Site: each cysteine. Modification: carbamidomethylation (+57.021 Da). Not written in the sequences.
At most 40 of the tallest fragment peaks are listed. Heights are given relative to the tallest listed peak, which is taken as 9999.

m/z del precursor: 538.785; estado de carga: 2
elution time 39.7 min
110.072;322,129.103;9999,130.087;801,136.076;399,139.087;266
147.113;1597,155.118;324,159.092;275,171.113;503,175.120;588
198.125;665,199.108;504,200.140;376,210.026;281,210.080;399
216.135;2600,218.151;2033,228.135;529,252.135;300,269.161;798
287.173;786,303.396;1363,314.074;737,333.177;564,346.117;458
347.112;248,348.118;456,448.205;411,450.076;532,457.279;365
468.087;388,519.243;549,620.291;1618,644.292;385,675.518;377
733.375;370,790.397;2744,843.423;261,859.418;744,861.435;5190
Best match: SKAGLTADDAK (99%)
PTMs: none | Molecular formula: C44H77N13O18 | Explained intensity: 80% | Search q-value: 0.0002 | Source protein: Acyl-CoA binding protein 6, isoform A (Acbp6, Q9VS21) | Protein positions: 57-67 | Protein's organism: Drosophila melanogaster | Residues whose order the peaks leave open: S1-K2
Annotated peaks:
y1-H2O: 129.103
y1-NH3: 130.087
y1: 147.113
internal GL: 171.113
b2-H2O: 198.125
b2-NH3: 199.108
y2-H2O: 200.140
b2: 216.135
y2: 218.151
b3-H2O: 269.161
b3: 287.173
y3: 333.177
y4: 448.205
b5: 457.279
y5: 519.243
y6: 620.291
y7: 733.375
y8: 790.397
y9-H2O: 843.423
b9: 859.418
y9: 861.435

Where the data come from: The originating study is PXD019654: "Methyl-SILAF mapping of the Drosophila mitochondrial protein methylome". Biological source: Drosophila melanogaster. Digested with trypsin. Ion dissociation was performed by HCD.